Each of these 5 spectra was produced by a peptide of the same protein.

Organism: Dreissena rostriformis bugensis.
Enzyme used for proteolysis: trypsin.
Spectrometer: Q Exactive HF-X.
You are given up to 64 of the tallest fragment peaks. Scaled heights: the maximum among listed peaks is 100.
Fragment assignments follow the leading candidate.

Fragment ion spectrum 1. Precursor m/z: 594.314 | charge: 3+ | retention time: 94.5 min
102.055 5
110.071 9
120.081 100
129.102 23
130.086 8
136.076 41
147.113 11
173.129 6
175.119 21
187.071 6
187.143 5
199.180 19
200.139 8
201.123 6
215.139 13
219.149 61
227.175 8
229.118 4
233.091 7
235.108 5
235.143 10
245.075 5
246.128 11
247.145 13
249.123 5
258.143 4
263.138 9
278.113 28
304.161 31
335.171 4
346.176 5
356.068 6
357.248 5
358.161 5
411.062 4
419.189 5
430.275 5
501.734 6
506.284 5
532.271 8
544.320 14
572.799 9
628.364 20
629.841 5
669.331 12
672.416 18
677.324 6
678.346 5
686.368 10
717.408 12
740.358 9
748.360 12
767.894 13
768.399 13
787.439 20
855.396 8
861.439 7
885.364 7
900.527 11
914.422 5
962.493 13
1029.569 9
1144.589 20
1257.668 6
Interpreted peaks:
- E immonium, 102.055
- F immonium, 120.081
- Y immonium, 136.076
- y1, 175.119
- int ID-CO, 201.123
- a2, 219.149
- int ID, 229.118
- int VY-CO, 235.143
- int DE, 245.075
- b2, 247.145
- int VY, 263.138
- int YN, 278.113
- int IDE, 358.161
- y4, 430.275
- y9-H2O^2, 506.284
- y5, 544.320
- y10^2, 572.799
- y6, 672.416
- y12^2, 686.368
- y13^2, 767.894
- y13^2+i, 768.399
- y7, 787.439
- y8, 900.527
- y9, 1029.569
- y10, 1144.589
- y11, 1257.668
Top hit: FVYNIDEIDKNAAIR, probability 99%

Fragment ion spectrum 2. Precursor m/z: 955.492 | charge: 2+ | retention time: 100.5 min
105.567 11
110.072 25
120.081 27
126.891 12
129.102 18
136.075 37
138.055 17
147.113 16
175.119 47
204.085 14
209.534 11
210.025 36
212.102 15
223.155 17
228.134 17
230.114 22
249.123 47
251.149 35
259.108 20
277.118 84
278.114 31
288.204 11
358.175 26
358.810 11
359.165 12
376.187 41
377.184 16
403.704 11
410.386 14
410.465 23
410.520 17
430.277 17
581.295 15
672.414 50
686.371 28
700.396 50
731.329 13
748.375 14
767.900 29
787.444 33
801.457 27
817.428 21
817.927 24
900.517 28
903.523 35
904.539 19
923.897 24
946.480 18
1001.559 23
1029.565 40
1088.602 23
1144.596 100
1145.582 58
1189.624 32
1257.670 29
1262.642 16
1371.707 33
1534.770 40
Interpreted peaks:
- F immonium, 120.081
- Y immonium, 136.075
- y1, 175.119
- int NI, 228.134
- a2, 249.123
- b2-H2O, 259.108
- b2, 277.118
- int YN, 278.114
- y2, 288.204
- b3-H2O, 358.175
- b3, 376.187
- int VYN, 377.184
- y4, 430.277
- y6, 672.414
- y12^2, 686.371
- b6-H2O, 748.375
- y13^2, 767.900
- y7, 787.444
- y14^2, 817.428
- y14^2+i, 817.927
- y8, 900.517
- precursor-H2O^2, 946.480
- y9, 1029.565
- y10, 1144.596
- y11, 1257.670
- y12, 1371.707
- y13, 1534.770
Top hit: EFVYNIDEIDKNAAIR, probability 99%

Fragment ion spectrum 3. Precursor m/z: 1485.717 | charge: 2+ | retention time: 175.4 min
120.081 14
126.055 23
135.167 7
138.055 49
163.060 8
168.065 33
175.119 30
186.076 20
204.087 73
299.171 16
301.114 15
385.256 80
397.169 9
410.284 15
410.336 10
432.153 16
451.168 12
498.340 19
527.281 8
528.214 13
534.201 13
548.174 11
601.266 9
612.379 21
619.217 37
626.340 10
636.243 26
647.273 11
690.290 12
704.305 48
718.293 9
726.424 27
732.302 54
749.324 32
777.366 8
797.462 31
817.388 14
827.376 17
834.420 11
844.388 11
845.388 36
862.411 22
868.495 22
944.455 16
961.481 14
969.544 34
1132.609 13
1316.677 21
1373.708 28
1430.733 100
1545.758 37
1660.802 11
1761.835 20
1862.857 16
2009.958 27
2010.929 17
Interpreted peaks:
- F immonium, 120.081
- y1, 175.119
- int NAL, 299.171
- int DNA, 301.114
- y3, 385.256
- int MDNA, 432.153
- b4, 451.168
- y4, 498.340
- b5-NH3, 548.174
- y5, 612.379
- b6-NH3, 619.217
- b6, 636.243
- y6, 726.424
- b7-NH3, 732.302
- b7, 749.324
- y7, 797.462
- a8, 834.420
- b8-H2O, 844.388
- b8-NH3, 845.388
- b8, 862.411
- y8, 868.495
- b9-NH3, 944.455
- b9, 961.481
- y9, 969.544
- y10, 1132.609
- y12, 1316.677
- y13, 1373.708
- y14, 1430.733
- y15, 1545.758
- y16, 1660.802
- y17, 1761.835
- y19, 2009.958
Top hit: GFMDNALLVFTTDN[Deamidated]GGPSYTAANNLPLR, probability 99%

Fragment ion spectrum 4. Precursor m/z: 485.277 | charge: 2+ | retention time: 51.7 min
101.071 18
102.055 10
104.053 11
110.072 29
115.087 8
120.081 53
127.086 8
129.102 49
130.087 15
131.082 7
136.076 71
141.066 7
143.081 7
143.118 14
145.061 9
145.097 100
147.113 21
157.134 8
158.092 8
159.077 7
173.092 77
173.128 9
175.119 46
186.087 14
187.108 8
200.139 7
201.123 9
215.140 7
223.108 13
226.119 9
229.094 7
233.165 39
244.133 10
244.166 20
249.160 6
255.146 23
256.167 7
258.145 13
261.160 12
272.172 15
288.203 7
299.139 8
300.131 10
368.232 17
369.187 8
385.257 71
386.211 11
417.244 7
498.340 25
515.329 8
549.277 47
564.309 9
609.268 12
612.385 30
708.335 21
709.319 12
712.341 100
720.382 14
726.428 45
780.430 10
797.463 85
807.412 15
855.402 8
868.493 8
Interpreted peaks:
- a2, 145.097
- y1-NH3, 158.092
- b2, 173.092
- y1, 175.119
- b3-H2O, 226.119
- b3, 244.133
- y2, 288.203
- int ANN, 300.131
- y3-NH3, 368.232
- y3, 385.257
- y4, 498.340
- y5, 612.385
- y6, 726.428
- y7-NH3, 780.430
- y7, 797.463
- y8, 868.493
Top hit: TAANNLPLR, probability 99%

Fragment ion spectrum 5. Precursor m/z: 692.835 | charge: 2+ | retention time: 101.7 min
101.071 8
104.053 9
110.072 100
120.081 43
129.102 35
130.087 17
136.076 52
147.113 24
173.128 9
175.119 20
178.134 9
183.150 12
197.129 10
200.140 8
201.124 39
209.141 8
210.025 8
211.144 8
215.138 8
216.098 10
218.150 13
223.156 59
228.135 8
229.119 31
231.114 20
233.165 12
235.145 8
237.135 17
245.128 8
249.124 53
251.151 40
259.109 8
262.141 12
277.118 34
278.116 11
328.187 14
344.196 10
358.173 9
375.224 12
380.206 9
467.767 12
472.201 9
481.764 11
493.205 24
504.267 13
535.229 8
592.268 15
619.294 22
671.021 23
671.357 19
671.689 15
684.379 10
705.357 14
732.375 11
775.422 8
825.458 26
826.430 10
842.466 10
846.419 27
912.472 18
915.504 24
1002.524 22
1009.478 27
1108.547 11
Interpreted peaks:
- F immonium, 120.081
- y1-H2O, 129.102
- y1-NH3, 130.087
- Y immonium, 136.076
- y1, 147.113
- a2, 249.124
- b2-H2O, 259.109
- y2, 262.141
- b2, 277.118
- b3-H2O, 358.173
- y3, 375.224
- int NIDE, 472.201
- y4, 504.267
- y5, 619.294
- y6, 732.375
- y7, 846.419
- y8, 1009.478
- y9, 1108.547
Top hit: EFVYNIDEIDK, probability 99%

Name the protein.
Sulfatase N-terminal domain-containing protein (DPMN_016123, A0A9D4N937, Dreissena polymorpha).

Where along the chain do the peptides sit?
GFMDNALLVFTTDNGGPSYTAANNLPLR (224-251), TAANNLPLR (243-251), EFVYNIDEIDK (325-335), EFVYNIDEIDKNAAIR (325-340), FVYNIDEIDKNAAIR (326-340).

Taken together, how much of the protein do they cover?
10%, that is 44 of 438 residues.